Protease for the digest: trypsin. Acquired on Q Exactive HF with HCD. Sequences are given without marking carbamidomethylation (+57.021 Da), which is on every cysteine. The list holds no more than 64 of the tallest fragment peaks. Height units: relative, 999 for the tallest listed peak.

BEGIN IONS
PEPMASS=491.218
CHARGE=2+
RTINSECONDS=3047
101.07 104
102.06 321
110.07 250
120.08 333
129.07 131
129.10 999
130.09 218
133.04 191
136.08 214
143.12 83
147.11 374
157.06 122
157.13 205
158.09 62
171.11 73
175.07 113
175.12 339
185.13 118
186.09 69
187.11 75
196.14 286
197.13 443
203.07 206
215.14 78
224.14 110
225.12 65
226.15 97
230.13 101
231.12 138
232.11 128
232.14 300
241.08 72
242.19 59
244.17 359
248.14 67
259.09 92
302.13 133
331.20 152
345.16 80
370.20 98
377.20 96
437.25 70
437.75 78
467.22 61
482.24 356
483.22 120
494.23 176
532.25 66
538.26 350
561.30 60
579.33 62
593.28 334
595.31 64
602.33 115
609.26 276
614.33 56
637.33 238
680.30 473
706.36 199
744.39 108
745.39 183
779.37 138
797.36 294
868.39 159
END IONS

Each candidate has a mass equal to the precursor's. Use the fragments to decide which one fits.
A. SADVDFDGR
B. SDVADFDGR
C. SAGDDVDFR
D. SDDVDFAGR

The answer is B. Matched ions (b and y): 4 for A, 8 for B, 1 for C and 4 for D.

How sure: 0.99
Identified fragments:
| m/z | ion |
|---|---|
| 175.12 | y1 |
| 232.14 | y2 |
| 494.23 | y4 |
| 609.26 | y5 |
| 680.30 | y6 |
| 779.37 | y7 |
| 203.07 | b2 |
| 302.13 | b3 |
| 158.09 | y1-NH3 |
| 175.07 | a2 |
| 120.08 | imm. F |